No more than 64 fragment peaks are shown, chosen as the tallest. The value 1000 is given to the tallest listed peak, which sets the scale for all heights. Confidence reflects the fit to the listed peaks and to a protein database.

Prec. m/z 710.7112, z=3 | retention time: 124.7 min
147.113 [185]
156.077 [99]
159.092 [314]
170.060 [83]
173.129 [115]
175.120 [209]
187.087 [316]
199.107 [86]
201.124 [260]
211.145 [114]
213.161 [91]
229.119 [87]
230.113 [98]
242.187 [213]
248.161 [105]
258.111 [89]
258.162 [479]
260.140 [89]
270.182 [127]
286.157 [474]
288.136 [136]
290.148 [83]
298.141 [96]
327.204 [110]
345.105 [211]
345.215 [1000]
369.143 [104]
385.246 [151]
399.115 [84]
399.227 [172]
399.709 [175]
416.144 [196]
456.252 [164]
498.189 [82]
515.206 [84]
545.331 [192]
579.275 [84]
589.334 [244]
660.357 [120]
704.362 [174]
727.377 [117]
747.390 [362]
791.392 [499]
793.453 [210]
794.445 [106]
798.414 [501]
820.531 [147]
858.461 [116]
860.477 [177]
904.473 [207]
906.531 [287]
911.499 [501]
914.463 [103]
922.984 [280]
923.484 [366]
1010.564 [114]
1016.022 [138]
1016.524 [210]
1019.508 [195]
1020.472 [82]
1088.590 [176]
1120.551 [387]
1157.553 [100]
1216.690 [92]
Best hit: QREEALALVTDLSDSLVDR - 99%
Molecular formula: C89H152N26O34; Calculated monoisotopic mass: 2129.0964 Da; Explained intensity: 34%; Bond coverage: 13 of 18; Protein match: N-alpha-acetyltransferase 15, NatA auxiliary subunit (NEMVEDRAFT_v1g107042, A7S752); Location: 766-784; Taxon: Nematostella vectensis; Neutral mass: 2129.112 Da; Order taken from the database: Q1-R2, A5-L6, S15-V17
Peak identities:
ion	m/z
y(1)	175.120
y(2)	290.148
y(5)	589.334
y(6)	704.362
y(7)	791.392
y(8)	904.473
y(9)	1019.508
y(10)	1120.551
y(15)^2	794.445
y(17)^2	923.484
b(6)	727.377
b(7)	798.414
b(7)^2	399.709
b(8)	911.499
b(8)^2	456.252
b(9)	1010.564
y(17)-18^2	914.463
internal ALVT	385.246

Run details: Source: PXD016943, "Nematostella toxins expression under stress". The biological source of the sample is Nematostella vectensis. The sample: material: whole polyps (3 females pooled); strain: North Carolina population; treatment: control (20 °C, normal conditions). Digest: trypsin. Fragmentation was carried out by HCD, with Q Exactive as the instrument.